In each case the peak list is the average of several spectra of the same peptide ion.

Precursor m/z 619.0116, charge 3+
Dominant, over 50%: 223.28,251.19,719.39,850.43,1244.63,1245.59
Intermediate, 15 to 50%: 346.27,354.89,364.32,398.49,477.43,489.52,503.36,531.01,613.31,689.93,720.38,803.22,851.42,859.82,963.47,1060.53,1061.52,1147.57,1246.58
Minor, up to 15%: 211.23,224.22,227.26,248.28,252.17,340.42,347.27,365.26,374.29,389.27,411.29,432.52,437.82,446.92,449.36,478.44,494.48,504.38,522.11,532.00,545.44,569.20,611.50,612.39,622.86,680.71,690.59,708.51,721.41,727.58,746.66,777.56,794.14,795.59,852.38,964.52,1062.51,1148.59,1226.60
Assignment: HILL(+6)KPSPIMTDEQAR, 0.99
Modifications: a heavy SILAC label on L4; Chemical formula: C75[13C]6H137N23O24S; Theoretical neutral mass: 1854.0129 Da; Backbone bonds with an ion: 10 of 15
What each peak is:
a2+	223.28
b2+	251.19
b3-H2O+	346.27
b6++	354.89
b3+	364.32
b3+ 13C	365.26
y3+	374.29
b7++	398.49
b8-H2O++	437.82
b8++	446.92
b9-H2O++	494.48
y4+ or b9++	503.36
y9++	531.01
b5+	611.50
b5+ 13C	612.39
prec-H2O+++	613.31
y11++	622.86
b6-H2O+	690.59
b6+	708.51
y6+	719.39
y6+ 13C	720.38
y13++	746.66
b7-H2O+	777.56
y14-H2O++	794.14
b7+	795.59
y14++	803.22
y7+	850.43
y7+ 13C	851.42
y15++	859.82
y8+	963.47
y8+ 13C	964.52
y9+	1060.53
y9+ 13C	1061.52
y10+	1147.57
y10+ 13C	1148.59
y11-H2O+	1226.60
y11+	1244.63
y11+ 13C	1245.59

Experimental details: Sample organism: Escherichia coli. MS2 fragmentation method: HCD. Fragment tolerance: 0.5 m/z.